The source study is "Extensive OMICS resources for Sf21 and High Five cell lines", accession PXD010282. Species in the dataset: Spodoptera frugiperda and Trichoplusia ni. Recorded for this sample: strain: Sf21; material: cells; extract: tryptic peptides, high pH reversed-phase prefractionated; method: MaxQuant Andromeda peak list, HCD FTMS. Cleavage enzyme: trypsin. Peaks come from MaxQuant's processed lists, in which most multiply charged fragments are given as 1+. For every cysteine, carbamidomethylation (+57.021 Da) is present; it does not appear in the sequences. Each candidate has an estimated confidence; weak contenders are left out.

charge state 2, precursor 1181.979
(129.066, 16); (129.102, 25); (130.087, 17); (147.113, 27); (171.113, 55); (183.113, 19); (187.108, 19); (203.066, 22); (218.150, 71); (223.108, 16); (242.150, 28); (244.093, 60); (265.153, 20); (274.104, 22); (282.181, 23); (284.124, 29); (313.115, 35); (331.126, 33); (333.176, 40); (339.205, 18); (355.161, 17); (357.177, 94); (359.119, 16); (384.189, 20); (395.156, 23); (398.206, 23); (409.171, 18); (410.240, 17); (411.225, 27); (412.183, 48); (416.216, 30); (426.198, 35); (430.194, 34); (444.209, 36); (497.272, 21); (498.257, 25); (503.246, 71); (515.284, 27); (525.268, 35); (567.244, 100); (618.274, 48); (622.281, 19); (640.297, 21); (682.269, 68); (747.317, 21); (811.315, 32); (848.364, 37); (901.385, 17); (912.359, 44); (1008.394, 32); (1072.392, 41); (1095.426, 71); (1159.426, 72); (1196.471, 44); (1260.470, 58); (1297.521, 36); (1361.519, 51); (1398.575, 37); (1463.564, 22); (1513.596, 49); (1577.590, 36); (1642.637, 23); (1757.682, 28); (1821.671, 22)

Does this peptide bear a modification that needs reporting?
Yes, the following: oxidation on M19.

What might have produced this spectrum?
LGADSVNEDTTTSCTEDSM(+15.99)DAK [confident]

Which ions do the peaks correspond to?
| m/z | ion |
|---|---|
| 147.113 | y1 |
| 218.150 | y2 |
| 333.176 | y3 |
| 567.244 | y5 |
| 682.269 | y6 |
| 811.315 | y7 |
| 912.359 | y8 |
| 1072.392 | y9 |
| 1159.426 | y10 |
| 1260.470 | y11 |
| 1361.519 | y12 |
| 1577.590 | y14 |
| 171.113 | b2 |
| 242.150 | b3 |
| 357.177 | b4 |
| 444.209 | b5 |
| 901.385 | b9 |
| 129.102 | y1-18 |
| 130.087 | y1-17 |
| 503.246 | y5-64 |
| 618.274 | y6-64 |
| 747.317 | y7-64 |
| 848.364 | y8-64 |
| 1008.394 | y9-64 |
| 1095.426 | y10-64 |
| 1196.471 | y11-64 |
| 1297.521 | y12-64 |
| 1398.575 | y13-64 |
| 1513.596 | y14-64 |
| 1642.637 | y15-64 |
| 426.198 | b5-18 |
| 525.268 | b6-18 |
| 640.297 | b7-17 |
| 416.216 | a5 |
| 129.066 | internal GA |
| 187.108 | internal SV |
| 203.066 | internal DS |
| 244.093 | internal NE |
| 274.104 | internal ADS |
| 331.126 | internal GADS |
| 359.119 | internal NED |
| 430.194 | internal SVNE |

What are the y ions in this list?
y1, y2, y3, y5, y6, y7, y8, y9, y10, y11, y12 and y14.

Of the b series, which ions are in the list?
b2, b3, b4, b5 and b9.